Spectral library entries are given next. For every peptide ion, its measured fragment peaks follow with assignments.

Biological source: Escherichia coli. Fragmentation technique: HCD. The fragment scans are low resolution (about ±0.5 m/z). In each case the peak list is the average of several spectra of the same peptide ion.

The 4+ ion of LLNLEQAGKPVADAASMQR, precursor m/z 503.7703
129.09 [27]
130.11 [6]
131.14 [8]
143.11 [6]
147.12 [10]
159.09 [10]
169.12 [10]
173.03 [6]
175.09 [11] (y1)
185.13 [8]
185.99 [10]
186.99 [7]
191.05 [6]
197.04 [7]
199.11 [23] (a2)
200.11 [18]
211.16 [5]
226.11 [5]
227.15 [14] (b2)
228.12 [20]
244.04 [5]
257.11 [10]
258.14 [6]
261.45 [8]
282.12 [5]
286.18 [15] (y2-NH3)
297.26 [5]
303.24 [12] (y2)
314.22 [6]
333.90 [7]
341.14 [26] (b3)
342.41 [8]
356.37 [6]
360.35 [9]
368.01 [6]
369.30 [5]
371.16 [5]
380.61 [5]
382.24 [6]
383.22 [15]
398.20 [9]
416.15 [5]
418.41 [5]
426.38 [7]
430.04 [25]
434.27 [20] (y3)
435.07 [5]
441.23 [5]
454.32 [10] (b4)
460.85 [7]
465.44 [6]
470.21 [8]
472.13 [7]
473.48 [6]
486.13 [7]
491.45 [5]
495.21 [5]
509.95 [6]
511.55 [5]
521.27 [100] (y4)
522.32 [13] (y4 13C)
523.36 [10]
554.49 [5]
564.35 [6]
568.31 [7]
582.32 [5]
583.19 [8]
586.95 [9]
592.41 [26] (y5)
593.26 [5] (y5 13C)
594.13 [6]
601.09 [5]
615.08 [8]
621.66 [5]
639.27 [15]
648.81 [5]
652.36 [8]
663.42 [14] (y6)
664.46 [11]
684.39 [6]
697.35 [10]
698.40 [6]
706.89 [8]
711.43 [9] (b6)
746.42 [5]
767.39 [6]
771.12 [7]
778.42 [6] (y7)
779.40 [6]
823.59 [5]
832.52 [6]
849.43 [6] (y8)
860.48 [5]
896.46 [7]
967.44 [8]
1009.45 [9]
1027.60 [6]
1045.64 [14] (y10)
1046.52 [9] (y10 13C)
1123.57 [6]
ID confidence: 0.99

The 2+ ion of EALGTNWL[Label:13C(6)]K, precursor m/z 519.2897
240.13 [2]
273.17 [9]
296.16 [9] (b3-H2O)
305.25 [6]
386.30 [2]
402.24 [6]
409.52 [3]
414.21 [6]
459.22 [8]
555.30 [6]
564.34 [5]
565.41 [2]
566.38 [15] (y4)
599.39 [5]
624.30 [1]
636.36 [34]
665.43 [19]
666.47 [8]
667.42 [21] (y5)
668.38 [11] (y5 13C)
689.43 [3]
706.44 [21] (y6-H2O)
721.67 [3]
724.44 [100] (y6)
725.42 [38] (y6 13C)
736.36 [4]
775.40 [5]
793.43 [19]
794.42 [9]
819.56 [4] (y7-H2O)
831.45 [3]
837.52 [37] (y7)
838.54 [15] (y7 13C)
890.52 [10] (y8-H2O)
891.53 [8]
908.53 [5] (y8)
1041.58 [6]
ID confidence: 0.99